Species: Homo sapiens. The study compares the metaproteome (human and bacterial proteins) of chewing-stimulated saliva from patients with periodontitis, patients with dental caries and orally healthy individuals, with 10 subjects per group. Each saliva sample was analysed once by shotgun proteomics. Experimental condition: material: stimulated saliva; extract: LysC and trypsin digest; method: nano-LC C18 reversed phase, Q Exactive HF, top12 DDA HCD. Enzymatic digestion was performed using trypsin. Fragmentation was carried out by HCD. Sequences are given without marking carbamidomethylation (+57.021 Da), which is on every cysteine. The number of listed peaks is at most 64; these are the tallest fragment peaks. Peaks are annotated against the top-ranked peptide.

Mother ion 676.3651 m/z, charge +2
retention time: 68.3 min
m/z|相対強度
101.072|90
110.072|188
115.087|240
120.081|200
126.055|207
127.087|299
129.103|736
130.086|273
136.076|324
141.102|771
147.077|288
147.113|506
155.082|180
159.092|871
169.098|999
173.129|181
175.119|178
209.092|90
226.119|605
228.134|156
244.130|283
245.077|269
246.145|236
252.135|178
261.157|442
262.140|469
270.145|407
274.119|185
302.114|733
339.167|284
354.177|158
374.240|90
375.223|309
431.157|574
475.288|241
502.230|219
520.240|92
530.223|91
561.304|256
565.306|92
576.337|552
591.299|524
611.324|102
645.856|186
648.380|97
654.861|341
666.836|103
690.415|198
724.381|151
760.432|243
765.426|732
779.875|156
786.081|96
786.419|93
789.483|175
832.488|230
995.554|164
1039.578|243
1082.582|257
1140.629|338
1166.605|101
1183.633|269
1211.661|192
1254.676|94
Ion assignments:
mz,ion
147.113,y1 +K
261.157,y2 +N
374.240,y3 +I
475.288,y4 +T
576.337,y5 +T
832.488,y7 +VR(cit)
995.554,y8 +Y
1082.582,y9 +S
1183.633,y10 +T
1254.676,y11 +A
169.098,b2 +PA
270.145,b3 +T
520.240,b5 +SY
129.103,y1-H2O
130.086,y1-NH3
244.130,y2-NH3
1166.605,y10-NH3
252.135,b3-H2O
339.167,b4-H2O
502.230,b5-H2O
141.102,a2
136.076,imm. Y
Best hit: PATSYVR(cit)TTINK
ID confidence: fair
Could also be: PATSYVRTTIN(deam)K, speculative
Protein: Large ribosomal subunit protein eL28 (RPL28, P46779)
Protein positions: 73-84